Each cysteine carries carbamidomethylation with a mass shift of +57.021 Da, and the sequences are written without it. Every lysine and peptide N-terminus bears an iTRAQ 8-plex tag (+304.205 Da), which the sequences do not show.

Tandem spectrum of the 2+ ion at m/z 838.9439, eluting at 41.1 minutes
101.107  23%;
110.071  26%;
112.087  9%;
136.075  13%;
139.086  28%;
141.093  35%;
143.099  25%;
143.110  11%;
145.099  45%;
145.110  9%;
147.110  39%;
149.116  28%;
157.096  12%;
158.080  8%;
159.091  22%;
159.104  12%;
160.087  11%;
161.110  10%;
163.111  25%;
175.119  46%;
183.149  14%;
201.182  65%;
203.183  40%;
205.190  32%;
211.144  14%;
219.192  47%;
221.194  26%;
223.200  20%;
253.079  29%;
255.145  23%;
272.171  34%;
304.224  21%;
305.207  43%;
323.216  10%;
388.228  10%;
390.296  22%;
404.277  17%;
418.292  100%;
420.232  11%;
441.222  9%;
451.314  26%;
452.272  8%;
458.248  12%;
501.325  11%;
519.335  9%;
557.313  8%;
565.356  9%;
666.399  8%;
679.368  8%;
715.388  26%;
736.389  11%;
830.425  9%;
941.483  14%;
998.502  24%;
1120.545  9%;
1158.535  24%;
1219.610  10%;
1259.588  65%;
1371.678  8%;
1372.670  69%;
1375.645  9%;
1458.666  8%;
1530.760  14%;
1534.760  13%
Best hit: LTCGPESAVWPR (prob. 99%)
PTMs: only the fixed ones; Molecular formula: C67[13C]7H117N20[15N]O21S; Monoisotopic mass: 1675.8659 Da; Precursor error: +4.4 ppm; Measured neutral mass: 1675.873 Da; Order taken from the database: P5-E6, S7-A8
Peak labels:
| m/z | ion |
|---|---|
| 418.292 | b1 |
| 1259.588 | y11 |
| 175.119 | y1 |
| 272.171 | y2 |
| 715.388 | y6 |
| 998.502 | y9 |
| 1158.535 | y10 |
| 255.145 | y2-NH3 |
| 159.091 | imm W |
| 390.296 | a1 |
| 941.483 | y8 |
| 458.248 | y3 |
| 736.389 | b4 |
| 501.325 | b2-H2O |
| 1219.610 | b9 |
| 112.087 | imm R-NH3 |
| 519.335 | b2 |
| 830.425 | parent-NH3++ |
| 441.222 | y3-NH3 |
| 1120.545 | b8 |
| 557.313 | y4 |
| 679.368 | b3 |

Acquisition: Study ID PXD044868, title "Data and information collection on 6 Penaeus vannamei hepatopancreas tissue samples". Species: Penaeus vannamei. The enzyme used for digestion was trypsin. Analysis was carried out on Q Exactive HF.